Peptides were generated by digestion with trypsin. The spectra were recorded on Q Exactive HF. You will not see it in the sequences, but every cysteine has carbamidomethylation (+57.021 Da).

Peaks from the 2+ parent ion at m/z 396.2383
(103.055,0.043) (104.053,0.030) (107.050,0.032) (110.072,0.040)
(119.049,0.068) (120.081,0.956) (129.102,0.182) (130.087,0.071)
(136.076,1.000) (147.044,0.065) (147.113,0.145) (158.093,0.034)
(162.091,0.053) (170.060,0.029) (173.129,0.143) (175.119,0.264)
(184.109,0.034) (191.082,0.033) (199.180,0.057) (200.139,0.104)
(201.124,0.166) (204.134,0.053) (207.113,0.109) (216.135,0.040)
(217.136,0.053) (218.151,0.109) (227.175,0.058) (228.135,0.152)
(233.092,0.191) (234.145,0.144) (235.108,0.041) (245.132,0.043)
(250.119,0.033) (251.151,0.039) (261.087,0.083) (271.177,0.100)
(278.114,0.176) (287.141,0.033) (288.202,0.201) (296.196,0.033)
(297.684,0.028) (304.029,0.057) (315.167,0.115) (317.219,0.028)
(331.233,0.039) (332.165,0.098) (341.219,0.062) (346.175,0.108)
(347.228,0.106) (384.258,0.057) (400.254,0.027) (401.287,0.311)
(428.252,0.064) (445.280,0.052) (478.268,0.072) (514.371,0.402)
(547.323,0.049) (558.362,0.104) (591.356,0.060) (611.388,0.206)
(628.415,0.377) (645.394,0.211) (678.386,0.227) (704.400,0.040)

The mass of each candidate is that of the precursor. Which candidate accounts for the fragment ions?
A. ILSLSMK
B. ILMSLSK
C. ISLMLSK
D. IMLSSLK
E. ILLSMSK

Candidate C.

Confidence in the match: 99%
Marked peaks: 104.053: M immonium, 129.102: y1-H2O, 130.087: y1-NH3, 147.113: y1, 173.129: a2, 201.124: b2, 216.135: y2-H2O, 234.145: y2, 296.196: b3-H2O, 347.228: y3, 478.268: y4, 591.356: y5, 678.386: y6